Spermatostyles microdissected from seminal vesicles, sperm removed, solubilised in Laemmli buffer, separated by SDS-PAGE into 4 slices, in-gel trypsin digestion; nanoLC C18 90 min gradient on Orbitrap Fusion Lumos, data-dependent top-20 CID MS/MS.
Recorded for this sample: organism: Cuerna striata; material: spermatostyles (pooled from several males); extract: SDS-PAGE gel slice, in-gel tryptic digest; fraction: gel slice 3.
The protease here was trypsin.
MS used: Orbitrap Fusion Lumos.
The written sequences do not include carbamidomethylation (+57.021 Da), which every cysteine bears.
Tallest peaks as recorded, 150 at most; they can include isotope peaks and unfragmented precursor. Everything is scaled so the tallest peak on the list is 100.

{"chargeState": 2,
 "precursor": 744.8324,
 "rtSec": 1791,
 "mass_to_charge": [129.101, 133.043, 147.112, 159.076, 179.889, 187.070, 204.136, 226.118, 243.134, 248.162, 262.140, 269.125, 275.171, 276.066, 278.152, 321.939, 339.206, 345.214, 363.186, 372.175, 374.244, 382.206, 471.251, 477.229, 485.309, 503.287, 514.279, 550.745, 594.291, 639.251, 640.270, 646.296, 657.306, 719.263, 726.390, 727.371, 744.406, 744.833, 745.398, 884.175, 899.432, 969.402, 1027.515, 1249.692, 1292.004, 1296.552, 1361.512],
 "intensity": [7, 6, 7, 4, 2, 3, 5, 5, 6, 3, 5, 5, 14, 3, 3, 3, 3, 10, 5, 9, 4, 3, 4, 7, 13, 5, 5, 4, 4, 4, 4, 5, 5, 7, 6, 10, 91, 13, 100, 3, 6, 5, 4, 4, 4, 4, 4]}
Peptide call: GECDKEIHNQMK - near certain, 99%
Formula: C59H97N19O22S2
Theoretical neutral mass: 1487.6497 Da
Matched intensity: 13%
Bonds covered: 8 of 11
Protein match: MICOS complex subunit MIC60 (g.36587, A0A1B6FPY3)
Location: 24-35
Measured neutral mass: 1487.650 Da
Order taken from the database: G1-E2, C3-D4, N9-Q10
Annotated peaks: 129.101 is y(1)-H2O, 133.043 is imm(C(cam)), 147.112 is y(1), 159.076 is a(2), 187.070 is b(2), 278.152 is y(2), 657.306 is y(5), 719.263 is b(6), 899.432 is y(7), 969.402 is b(8), 1027.515 is y(8)